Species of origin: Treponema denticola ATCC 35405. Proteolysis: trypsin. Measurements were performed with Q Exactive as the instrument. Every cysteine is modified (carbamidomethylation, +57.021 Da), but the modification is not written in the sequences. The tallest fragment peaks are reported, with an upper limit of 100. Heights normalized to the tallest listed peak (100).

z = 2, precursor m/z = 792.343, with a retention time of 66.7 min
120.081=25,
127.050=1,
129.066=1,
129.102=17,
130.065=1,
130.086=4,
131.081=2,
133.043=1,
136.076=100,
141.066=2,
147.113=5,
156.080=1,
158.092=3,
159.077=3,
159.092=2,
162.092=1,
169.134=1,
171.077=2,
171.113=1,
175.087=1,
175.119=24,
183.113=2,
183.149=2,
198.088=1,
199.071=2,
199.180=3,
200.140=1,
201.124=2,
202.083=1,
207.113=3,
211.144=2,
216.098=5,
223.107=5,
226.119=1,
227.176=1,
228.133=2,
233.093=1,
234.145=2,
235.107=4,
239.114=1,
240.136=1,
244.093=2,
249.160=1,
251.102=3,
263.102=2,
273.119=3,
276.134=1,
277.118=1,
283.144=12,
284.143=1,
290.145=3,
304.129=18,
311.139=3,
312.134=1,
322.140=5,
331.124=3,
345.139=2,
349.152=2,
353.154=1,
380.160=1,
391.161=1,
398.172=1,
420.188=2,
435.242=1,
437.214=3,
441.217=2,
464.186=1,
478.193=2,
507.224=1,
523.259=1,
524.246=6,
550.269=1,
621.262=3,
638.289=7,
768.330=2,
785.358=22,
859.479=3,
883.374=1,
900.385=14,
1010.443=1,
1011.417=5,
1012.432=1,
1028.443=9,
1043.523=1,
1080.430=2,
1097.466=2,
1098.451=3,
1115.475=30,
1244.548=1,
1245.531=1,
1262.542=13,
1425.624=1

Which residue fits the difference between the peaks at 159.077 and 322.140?
Peak-to-peak difference 163.063; matches tyrosine (Y), residue mass 163.063.

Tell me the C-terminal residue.
R = arginine.

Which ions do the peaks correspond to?
imm F: 120.081
a2: 131.081
imm Y: 136.076
b2-18: 141.066
y1-17: 158.092
b2: 159.077
y1: 175.119
internal SQ-18: 198.088
internal NS: 202.083
internal FS-28: 207.113
internal SQ: 216.098
internal SY-28: 223.107
internal SY-18: 233.093
internal FS: 235.107
internal QD: 244.093
internal SY: 251.102
internal DF: 263.102
y2-17: 273.119
internal YF-28: 283.144
y2: 290.145
b3-18: 304.129
internal YF: 311.139
b3: 322.140
internal SQD: 331.124
internal FNS: 349.152
internal SYF-18: 380.160
internal QDF: 391.161
internal SYF: 398.172
y3-17: 420.188
y3: 437.214
internal FSQD: 478.193
y4-17: 507.224
y4: 524.246
y5-17: 621.262
y5: 638.289
y6-17: 768.330
y6: 785.358
y7: 900.385
y8-17: 1011.417
y8: 1028.443
y9-18: 1097.466
y9-17: 1098.451
y9: 1115.475
y10: 1262.542

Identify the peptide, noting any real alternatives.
{"ASYFSQDFNSFDR": 0.99}